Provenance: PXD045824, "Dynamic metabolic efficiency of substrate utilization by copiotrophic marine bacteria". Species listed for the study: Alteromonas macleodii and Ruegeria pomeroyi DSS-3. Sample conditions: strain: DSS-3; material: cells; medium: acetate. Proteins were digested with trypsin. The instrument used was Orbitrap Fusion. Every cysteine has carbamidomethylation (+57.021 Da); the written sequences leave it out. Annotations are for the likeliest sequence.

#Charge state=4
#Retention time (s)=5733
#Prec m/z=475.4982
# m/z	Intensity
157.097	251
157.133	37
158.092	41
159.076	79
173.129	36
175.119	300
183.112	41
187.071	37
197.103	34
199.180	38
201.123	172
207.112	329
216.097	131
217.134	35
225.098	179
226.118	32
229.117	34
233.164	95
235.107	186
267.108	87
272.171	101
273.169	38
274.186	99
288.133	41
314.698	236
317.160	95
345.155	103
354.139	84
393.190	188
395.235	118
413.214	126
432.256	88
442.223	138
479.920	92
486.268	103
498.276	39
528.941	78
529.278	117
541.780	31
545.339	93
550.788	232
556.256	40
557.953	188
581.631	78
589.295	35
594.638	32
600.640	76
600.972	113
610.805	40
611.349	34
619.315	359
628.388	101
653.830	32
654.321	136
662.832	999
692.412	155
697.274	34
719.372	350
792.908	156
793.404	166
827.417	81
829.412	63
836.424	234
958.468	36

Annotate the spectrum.
* 157.097 = b2
* 158.092 = y1-NH3
* 159.076 = internal AS
* 173.129 = internal IS-CO
* 175.119 = y1
* 183.112 = internal IS-H2O
* 197.103 = internal SH-CO
* 201.123 = internal IS
* 207.112 = internal SF-CO
* 216.097 = internal GAS
* 225.098 = internal SH
* 229.117 = internal EV
* 235.107 = internal SF
* 267.108 = internal HE
* 272.171 = y2
* 314.698 = y5^2
* 354.139 = internal SHE
* 413.214 = y10^3
* 442.223 = y11^3
* 479.920 = y12^3
* 486.268 = y8^2
* 498.276 = y4-NH3
* 528.941 = y13^3
* 529.278 = y13^3 M+1
* 541.780 = y9-H2O^2
* 550.788 = y9^2
* 557.953 = y14^3
* 581.631 = y15^3
* 600.640 = y16^3
* 600.972 = y16^3 M+1
* 610.805 = y10-NH3^2
* 619.315 = y10^2
* 628.388 = y5
* 653.830 = y11-H2O^2
* 654.321 = y11-NH3^2
* 662.832 = y11^2
* 719.372 = y12^2
* 792.908 = y13^2
* 793.404 = y13^2 M+1
* 827.417 = y14-H2O^2
* 836.424 = y14^2

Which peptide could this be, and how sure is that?
1) VGASFISHEVEDLSRPR, probability 0.99

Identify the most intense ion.
At m/z 662.832 the ion is y11^2, which denotes the last 11 residues (SHEVEDLSRPR), charge 2+.

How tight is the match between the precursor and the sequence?
Calculated m/z 475.4984 implies an error of -0.5 ppm.

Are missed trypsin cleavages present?
Missed sites: 0.